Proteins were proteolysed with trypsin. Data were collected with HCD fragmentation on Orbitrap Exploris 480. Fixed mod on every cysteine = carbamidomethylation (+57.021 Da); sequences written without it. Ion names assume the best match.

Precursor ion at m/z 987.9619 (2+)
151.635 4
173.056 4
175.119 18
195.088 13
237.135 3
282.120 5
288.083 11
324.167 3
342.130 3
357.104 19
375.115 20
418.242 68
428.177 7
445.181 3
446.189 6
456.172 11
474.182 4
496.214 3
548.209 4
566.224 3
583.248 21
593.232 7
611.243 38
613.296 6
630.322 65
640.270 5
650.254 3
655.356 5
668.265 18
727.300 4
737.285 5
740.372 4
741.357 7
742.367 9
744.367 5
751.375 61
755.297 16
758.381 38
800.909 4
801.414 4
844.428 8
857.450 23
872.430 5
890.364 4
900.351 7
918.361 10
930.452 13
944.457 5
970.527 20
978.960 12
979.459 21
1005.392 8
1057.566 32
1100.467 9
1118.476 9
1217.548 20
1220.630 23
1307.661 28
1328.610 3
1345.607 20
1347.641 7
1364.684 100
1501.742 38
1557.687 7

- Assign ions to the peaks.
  {"y13": 1364.684, "y4": 418.242, "y6": 630.322, "y14²⁺": 751.375, "y14": 1501.742, "y7": 758.381, "b6": 611.243, "y10": 1057.566, "y12": 1307.661, "y11": 1220.630, "y8": 857.450, "a6": 583.248, "prec-NH3²⁺": 979.459, "y9": 970.527, "b12": 1217.548, "b13": 1345.607, "b4": 375.115, "b4-H2O": 357.104, "y1": 175.119, "b7": 668.265, "b8": 755.297, "internal HG": 195.088, "y18²⁺": 930.452, "prec-H2O²⁺": 978.960, "b5-H2O": 456.172, "b3": 288.083, "b9": 918.361, "y14-H2O²⁺": 742.367, "b11": 1118.476, "b11-H2O": 1100.467, "b10": 1005.392, "y16²⁺": 844.428, "b6-H2O": 593.232, "b9-H2O": 900.351, "y7-NH3": 741.357, "b15": 1557.687, "y6-NH3": 613.296, "a5": 446.189, "b8-H2O": 737.285, "a7": 640.270, "internal HGS": 282.120, "b5": 474.182, "a9": 890.364, "y15²⁺ M+1": 801.414, "y7-H2O": 740.372, "a8": 727.300, "b2": 173.056, "y15²⁺": 800.909, "internal VH": 237.135, "internal HGSY": 445.181, "internal SVH": 324.167, "b7-H2O": 650.254}

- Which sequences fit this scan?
  DGDSVHGSYSLVQPDGSVR
Probability correct: 0.99

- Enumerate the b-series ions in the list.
  b2, b3, b4, b5, b6, b7, b8, b9, b10, b11, b12, b13 and b15.

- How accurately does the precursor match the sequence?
  The expected m/z is 987.9612, making the error +0.7 ppm.